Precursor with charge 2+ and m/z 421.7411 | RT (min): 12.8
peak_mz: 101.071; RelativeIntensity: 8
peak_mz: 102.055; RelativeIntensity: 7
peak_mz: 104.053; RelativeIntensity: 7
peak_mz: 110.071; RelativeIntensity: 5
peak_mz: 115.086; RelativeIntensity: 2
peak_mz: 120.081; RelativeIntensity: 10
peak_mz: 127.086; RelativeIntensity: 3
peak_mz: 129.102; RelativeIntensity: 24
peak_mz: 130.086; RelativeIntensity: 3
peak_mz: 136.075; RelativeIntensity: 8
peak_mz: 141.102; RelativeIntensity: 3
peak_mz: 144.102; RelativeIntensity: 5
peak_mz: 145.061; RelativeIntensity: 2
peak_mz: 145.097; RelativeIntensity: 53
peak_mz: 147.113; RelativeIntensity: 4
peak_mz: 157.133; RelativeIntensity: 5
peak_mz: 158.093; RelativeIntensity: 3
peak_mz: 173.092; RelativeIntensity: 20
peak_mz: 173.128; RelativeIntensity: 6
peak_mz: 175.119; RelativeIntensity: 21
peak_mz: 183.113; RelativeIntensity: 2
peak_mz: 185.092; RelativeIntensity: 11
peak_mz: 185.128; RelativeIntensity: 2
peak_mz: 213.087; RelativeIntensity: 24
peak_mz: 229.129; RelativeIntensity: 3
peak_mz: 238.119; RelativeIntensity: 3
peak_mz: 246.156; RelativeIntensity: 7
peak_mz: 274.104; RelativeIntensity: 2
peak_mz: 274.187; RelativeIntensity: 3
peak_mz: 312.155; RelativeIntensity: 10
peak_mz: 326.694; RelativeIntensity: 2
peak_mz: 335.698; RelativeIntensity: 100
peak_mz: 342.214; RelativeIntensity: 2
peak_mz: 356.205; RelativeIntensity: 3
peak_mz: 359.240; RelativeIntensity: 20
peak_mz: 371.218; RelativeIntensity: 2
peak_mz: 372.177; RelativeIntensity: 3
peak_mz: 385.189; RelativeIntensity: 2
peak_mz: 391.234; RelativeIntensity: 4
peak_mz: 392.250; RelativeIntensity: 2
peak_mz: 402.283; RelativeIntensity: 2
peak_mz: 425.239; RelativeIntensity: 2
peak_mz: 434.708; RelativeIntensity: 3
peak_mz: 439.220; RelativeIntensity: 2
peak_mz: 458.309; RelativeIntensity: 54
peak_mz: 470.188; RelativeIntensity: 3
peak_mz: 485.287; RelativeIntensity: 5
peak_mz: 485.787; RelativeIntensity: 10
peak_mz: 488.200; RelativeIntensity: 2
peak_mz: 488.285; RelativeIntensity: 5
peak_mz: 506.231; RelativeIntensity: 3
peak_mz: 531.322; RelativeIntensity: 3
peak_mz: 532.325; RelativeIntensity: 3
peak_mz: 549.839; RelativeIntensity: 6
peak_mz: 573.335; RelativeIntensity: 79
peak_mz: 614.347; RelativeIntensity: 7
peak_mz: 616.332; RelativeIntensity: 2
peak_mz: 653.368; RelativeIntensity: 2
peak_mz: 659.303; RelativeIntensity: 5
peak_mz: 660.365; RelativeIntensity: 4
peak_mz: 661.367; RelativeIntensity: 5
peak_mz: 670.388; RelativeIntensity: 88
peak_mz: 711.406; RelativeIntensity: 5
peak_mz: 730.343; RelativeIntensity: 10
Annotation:
335.698,y6^2+
670.388,y6
573.335,y5
458.309,y4
145.097,a2
213.087,int(PD)
175.119,y1
173.092,b2
359.240,y3
185.092,int(PD-28)
312.155,int(PDV)
246.156,y2
157.133,int(IA-28)
158.093,y1-17
229.129,y2-17
425.239,int(PDVI)
653.368,y6-17
342.214,y3-17
185.128,int(IA)
371.218,y7^2+
326.694,y6-18^2+
ID: TAPDVIAR - 99%
Modifications: none
Molecular formula: C36H63N11O12
Theoretical neutral mass: 841.4658 Da
Mass error: +2.2 ppm
Share of listed intensity explained: 71%
Backbone bonds with an ion: 7 of 7
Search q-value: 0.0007
Taxon: Akkermansia muciniphila

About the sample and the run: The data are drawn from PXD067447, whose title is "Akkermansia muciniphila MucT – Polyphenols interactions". Organism of origin: Akkermansia muciniphila ATCC BAA-835. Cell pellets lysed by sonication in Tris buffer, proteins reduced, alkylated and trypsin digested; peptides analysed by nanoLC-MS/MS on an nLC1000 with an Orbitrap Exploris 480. Recorded for this sample: strain: MucT (ATCC BAA-835); material: cells; medium: basal medium; treatment: vehicle control; time: 21 h. The digestion used trypsin. For these measurements the instrument was Orbitrap Exploris 480 and fragmentation was done by HCD.